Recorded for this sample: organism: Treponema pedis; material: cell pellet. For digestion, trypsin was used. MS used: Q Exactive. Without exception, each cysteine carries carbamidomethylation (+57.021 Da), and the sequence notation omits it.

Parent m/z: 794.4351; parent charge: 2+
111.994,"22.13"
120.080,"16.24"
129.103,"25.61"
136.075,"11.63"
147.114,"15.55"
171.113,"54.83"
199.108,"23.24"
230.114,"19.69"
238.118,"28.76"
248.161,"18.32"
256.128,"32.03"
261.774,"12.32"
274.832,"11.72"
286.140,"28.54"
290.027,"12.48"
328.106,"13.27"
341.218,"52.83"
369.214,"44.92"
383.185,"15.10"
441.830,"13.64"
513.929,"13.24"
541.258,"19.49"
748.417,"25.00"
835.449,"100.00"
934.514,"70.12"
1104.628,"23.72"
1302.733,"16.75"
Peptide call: IGDPTGIVSGTTQITK
Reliability: very strong, 99%
Close rivals: -
Molecular formula: C68H118N18O25; Precursor error: +2.6 ppm; Matched intensity: 74%; Observed mass: 1586.856 Da
Peak labels: 129.103 y1-H2O; 147.114 y1; 171.113 b2; 199.108 internal PT; 230.114 internal TQ; 238.118 internal PTG-H2O; 248.161 y2; 256.128 internal PTG; 286.140 b3; 369.214 internal PTGI; 541.258 b6; 748.417 y7; 835.449 y8; 934.514 y9; 1104.628 y11; 1302.733 y13